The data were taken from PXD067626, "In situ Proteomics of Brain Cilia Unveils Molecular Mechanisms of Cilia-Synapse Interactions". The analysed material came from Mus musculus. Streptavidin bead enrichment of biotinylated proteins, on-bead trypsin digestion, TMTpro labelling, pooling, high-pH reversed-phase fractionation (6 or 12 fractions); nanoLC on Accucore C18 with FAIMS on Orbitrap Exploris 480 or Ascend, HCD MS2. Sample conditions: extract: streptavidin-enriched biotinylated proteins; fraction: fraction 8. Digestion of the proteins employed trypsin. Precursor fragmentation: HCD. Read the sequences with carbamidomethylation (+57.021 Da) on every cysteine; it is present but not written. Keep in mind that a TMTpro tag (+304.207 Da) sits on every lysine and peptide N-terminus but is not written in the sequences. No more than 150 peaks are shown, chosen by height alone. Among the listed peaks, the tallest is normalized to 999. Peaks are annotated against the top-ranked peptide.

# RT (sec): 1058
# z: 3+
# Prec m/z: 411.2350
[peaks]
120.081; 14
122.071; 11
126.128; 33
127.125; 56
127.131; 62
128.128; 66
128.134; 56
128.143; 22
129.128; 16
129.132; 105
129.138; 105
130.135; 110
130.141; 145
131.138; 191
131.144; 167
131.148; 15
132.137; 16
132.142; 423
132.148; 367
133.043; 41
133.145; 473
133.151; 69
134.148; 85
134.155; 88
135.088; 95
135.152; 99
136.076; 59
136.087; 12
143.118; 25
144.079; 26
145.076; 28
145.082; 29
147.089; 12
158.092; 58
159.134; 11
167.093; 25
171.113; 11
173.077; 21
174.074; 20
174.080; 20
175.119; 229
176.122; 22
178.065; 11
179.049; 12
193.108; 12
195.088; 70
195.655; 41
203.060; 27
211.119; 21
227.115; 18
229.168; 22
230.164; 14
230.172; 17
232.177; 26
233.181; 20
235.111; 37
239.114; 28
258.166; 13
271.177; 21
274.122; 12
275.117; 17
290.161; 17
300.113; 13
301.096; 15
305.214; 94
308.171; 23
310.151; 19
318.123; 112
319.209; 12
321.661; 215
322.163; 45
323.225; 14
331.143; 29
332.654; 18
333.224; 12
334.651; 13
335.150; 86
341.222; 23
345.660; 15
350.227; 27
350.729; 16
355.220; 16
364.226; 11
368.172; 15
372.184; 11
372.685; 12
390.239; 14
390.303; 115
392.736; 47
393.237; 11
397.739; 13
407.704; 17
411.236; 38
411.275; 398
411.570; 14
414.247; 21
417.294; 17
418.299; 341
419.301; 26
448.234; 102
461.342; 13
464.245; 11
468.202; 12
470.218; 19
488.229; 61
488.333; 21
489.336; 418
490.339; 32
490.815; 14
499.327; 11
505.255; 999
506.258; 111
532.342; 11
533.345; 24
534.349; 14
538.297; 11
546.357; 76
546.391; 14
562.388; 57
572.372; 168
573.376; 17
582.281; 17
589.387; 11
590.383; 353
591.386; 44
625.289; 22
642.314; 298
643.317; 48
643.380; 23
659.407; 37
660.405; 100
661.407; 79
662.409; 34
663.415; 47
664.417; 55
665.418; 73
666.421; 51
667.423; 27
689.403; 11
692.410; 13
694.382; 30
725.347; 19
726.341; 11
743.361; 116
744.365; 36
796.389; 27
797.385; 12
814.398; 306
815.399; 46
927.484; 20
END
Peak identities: 175.119 [y1] | 335.150 [y2] | 448.234 [y3] | 505.255 [y4] | 642.314 [y5] | 321.661 [y5++] | 743.361 [y6] | 372.184 [y6++] | 814.398 [y7] | 407.704 [y7++] | 418.299 [b1] | 489.336 [b2] | 590.383 [b3] | 364.226 [b4++] | 392.736 [b5++] | 158.092 [y1-NH3] | 318.123 [y2-NH3] | 488.229 [y4-NH3] | 625.289 [y5-NH3] | 725.347 [y6-H2O] | 726.341 [y6-NH3] | 796.389 [y7-H2O] | 572.372 [b3-H2O] | 355.220 [b4-H2O++] | 390.303 [a1] | 461.342 [a2] | 562.388 [a3] | 411.236 [parent+++] | 143.118 [internal GL-CO] | 167.093 [internal HG-CO] | 171.113 [internal GL] | 195.088 [internal HG] | 211.119 [internal TH-CO] | 239.114 [internal TH] | 274.122 [internal LC] | 308.171 [internal HGL] | 310.151 [internal ATH] | 331.143 [internal GLC] | 468.202 [internal HGLC] | 133.043 [C(cam) immonium] | 305.214 [tag ion] | 126.128 [reporter] | 127.125 [reporter] | 127.131 [reporter] | 128.128 [reporter] | 128.134 [reporter] | 129.128 [reporter] | 129.132 [reporter] | 129.138 [reporter] | 130.135 [reporter] | 130.141 [reporter] | 131.138 [reporter] | 131.144 [reporter] | 131.148 [reporter] | 132.137 [reporter] | 132.142 [reporter] | 132.148 [reporter] | 133.145 [reporter] | 133.151 [reporter] | 134.148 [reporter] | 134.155 [reporter] | 135.152 [reporter] | 176.122 [y1 isotope] | 322.163 [y5++ isotope] | 393.237 [b5++ isotope] | 411.570 [parent+++ isotope] | 419.301 [b1 isotope] | 490.339 [b2 isotope] | 506.258 [y4 isotope] | 573.376 [b3-H2O isotope] | 591.386 [b3 isotope] | 643.317 [y5 isotope] | 744.365 [y6 isotope] | 815.399 [y7 isotope]
Likeliest peptide: IATHGLCR (near certain)
Modifications: only the fixed ones
Formula: C46[13C]7H91N15[15N]2O14S
Calculated monoisotopic mass: 1230.6828 Da
Precursor mass error: +0.3 ppm
Matched intensity: 78%
Backbone bonds with an ion: 7 of 7
Protein: Protein FAM91A1 (Fam91a1, Q3UVG3)
Position in protein: 744-751